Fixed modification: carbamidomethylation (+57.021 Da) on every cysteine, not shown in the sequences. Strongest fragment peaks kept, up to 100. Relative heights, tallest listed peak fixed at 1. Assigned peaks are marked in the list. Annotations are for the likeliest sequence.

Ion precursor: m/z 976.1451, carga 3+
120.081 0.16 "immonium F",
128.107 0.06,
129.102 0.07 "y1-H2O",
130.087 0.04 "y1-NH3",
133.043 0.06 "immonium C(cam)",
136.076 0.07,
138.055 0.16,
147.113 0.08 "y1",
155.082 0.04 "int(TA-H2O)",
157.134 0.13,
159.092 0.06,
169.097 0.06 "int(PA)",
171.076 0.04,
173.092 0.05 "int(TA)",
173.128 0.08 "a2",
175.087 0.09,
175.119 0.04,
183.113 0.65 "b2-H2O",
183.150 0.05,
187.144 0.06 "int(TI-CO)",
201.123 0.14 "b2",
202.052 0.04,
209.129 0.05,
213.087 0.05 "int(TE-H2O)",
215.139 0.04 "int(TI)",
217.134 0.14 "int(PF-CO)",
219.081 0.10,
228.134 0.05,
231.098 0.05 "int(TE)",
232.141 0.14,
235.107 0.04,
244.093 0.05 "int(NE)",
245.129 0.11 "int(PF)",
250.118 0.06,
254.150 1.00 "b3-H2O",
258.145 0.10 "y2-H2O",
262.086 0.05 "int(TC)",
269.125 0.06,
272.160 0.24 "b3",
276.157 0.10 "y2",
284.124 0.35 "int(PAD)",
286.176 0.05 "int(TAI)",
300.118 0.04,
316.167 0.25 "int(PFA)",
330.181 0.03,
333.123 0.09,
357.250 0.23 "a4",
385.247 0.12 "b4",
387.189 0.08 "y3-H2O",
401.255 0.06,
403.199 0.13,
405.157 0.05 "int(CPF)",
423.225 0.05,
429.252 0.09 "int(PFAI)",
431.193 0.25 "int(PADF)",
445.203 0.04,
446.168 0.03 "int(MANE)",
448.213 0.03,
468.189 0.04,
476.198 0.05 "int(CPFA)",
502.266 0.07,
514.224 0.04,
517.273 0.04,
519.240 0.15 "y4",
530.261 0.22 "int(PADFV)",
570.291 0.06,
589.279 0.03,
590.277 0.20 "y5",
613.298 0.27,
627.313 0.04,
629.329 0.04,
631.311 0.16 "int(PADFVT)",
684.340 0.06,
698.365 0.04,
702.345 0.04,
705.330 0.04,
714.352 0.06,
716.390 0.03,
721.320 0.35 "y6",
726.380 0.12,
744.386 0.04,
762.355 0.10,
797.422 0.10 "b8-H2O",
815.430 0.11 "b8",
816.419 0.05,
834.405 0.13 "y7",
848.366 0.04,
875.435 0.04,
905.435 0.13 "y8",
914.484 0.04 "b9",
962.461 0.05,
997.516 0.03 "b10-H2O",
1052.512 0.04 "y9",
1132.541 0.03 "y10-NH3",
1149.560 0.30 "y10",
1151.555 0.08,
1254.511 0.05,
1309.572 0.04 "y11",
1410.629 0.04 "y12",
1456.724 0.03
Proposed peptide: VTAIPADFVTIASTETCPFAIMANEEK [99%]
PTMs: only the fixed ones
Molecular formula: C129H204N30O43S2
Monoisotopic mass: 2925.4140 Da
Precursor error: -0.2 ppm
Share of listed intensity explained: 68%
Bonds covered: 16 of 26
Order not fixed by the main ion series: V1-T2, P5-F8, T10-E15, N24-E25

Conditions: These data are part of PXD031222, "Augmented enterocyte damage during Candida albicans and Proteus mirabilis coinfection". The study covers Candida albicans and Proteus mirabilis HI4320. Experimental condition: strain: HI4320; medium: KBM cell culture medium; treatment: none (unconditioned medium); time: 5 h. The proteins were cleaved with trypsin. Mass spectrometer used: Q Exactive HF.